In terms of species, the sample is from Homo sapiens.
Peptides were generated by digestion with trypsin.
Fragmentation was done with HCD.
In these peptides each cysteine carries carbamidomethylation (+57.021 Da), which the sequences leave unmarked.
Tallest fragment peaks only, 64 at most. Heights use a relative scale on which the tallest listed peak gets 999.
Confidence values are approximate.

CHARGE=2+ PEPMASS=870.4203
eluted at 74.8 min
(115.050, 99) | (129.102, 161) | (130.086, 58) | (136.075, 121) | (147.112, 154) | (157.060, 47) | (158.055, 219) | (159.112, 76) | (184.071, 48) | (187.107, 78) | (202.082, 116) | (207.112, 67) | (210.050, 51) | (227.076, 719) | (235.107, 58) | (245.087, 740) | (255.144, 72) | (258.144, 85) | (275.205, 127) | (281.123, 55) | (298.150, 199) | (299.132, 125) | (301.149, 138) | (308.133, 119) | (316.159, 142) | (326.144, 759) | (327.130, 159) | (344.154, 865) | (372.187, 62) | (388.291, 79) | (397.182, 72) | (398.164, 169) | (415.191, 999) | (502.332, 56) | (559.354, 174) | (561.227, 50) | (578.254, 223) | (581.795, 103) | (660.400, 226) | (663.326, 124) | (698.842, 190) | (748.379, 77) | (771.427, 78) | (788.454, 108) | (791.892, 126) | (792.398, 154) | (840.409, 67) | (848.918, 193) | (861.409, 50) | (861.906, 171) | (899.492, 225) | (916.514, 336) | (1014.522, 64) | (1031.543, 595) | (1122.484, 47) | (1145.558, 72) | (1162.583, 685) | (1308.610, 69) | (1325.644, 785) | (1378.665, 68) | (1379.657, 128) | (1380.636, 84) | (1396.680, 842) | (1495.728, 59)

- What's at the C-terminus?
  Lysine, i.e. K.

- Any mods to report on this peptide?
  Yes - carbamylation on the N-terminus.

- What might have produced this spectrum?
  (carb)-NSVAYMDQQTGNLKK - 0.99

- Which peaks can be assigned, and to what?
  y_1 = 147.112 | y_2 = 275.205 | y_3 = 388.291 | y_4 = 502.332 | y_5 = 559.354 | y_6 = 660.400 | y_7 = 788.454 | y_8 = 916.514 | y_9 = 1031.543 | y_10 = 1162.583 | y_10++ = 581.795 | y_11 = 1325.644 | y_11++ = 663.326 | y_12 = 1396.680 | y_12++ = 698.842 | y_13++ = 748.379 | y_14++ = 791.892 | b_1 = 158.055 | b_2 = 245.087 | b_3 = 344.154 | b_4 = 415.191 | b_5 = 578.254 | y_1-H2O = 129.102 | y_1-NH3 = 130.086 | y_7-NH3 = 771.427 | y_8-NH3 = 899.492 | y_9-NH3 = 1014.522 | y_10-NH3 = 1145.558 | y_11-NH3 = 1308.610 | y_12-H2O = 1378.665 | y_12-NH3 = 1379.657 | b_2-H2O = 227.076 | b_3-H2O = 326.144 | b_3-NH3 = 327.130 | b_4-H2O = 397.182 | b_4-NH3 = 398.164 | b_5-NH3 = 561.227 | a_3 = 316.159 | parent-H2O++ = 861.409 | parent-NH3++ = 861.906 | SV-CO internal = 159.112 | SV internal = 187.107 | AY-CO internal = 207.112 | AY internal = 235.107 | SVA internal = 258.144 | imm. Y = 136.075 | y_14++ M+1 = 792.398

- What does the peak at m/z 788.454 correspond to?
  You are looking at y_7 at m/z 788.454, which corresponds to the last 7 residues (QTGNLKK), charge 1+.

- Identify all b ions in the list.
  b1, b2, b3, b4 and b5.

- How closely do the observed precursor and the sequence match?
  With a calculated m/z of 870.4227, the error comes to -2.7 ppm.

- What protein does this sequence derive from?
  Collagen alpha-1(I) chain (COL1A1, P02452), residues 1372 to 1386.